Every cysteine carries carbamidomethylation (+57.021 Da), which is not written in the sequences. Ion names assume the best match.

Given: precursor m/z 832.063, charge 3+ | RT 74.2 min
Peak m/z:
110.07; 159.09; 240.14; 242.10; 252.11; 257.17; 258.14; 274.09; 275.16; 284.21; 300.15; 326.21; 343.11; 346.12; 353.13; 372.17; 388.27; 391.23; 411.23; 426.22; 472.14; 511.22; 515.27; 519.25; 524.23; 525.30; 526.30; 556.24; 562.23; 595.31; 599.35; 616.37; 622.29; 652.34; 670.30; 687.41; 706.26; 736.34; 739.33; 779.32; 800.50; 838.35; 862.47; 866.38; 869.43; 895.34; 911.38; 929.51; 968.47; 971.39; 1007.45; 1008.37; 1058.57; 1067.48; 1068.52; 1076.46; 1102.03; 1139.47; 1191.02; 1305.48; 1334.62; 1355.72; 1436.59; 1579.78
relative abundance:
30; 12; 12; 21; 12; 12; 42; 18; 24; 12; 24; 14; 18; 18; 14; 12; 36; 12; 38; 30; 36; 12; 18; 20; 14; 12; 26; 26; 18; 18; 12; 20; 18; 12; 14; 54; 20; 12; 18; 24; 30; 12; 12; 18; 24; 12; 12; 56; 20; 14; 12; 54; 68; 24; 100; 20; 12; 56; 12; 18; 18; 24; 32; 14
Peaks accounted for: y5+ (616.37); y6+ +A (687.41); y7+ +L (800.50); y9+ +EE (1058.57); y12+ +PSL (1355.72); b2+ +(+42.01)-AC (274.09); b8+ (1008.37); b12+ (1436.59); y2-NH3+ (258.14); y5-NH3+ (599.35); y19-H2O++ (1102.03); b3-H2O+ (343.11); b4-H2O+ (472.14); b6-H2O+ (706.26); internal-EFSF (511.22)
Call: (+42.01)-ACSEFSFHMPSLEELAEVLQK
How sure: highly likely
Formula: C110H168N26O36S2
Calculated monoisotopic mass: 2493.1556 Da
Bonds covered: 7 of 20
Source protein: Ester hydrolase C11orf54 homolog (Q91V76)
Position in protein: 2-22
Organism: Mus musculus

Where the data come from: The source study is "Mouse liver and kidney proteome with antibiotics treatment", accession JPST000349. The sample was prepared from Mus musculus. Protease used: trypsin. Mass spectrometer used: TripleTOF 5600.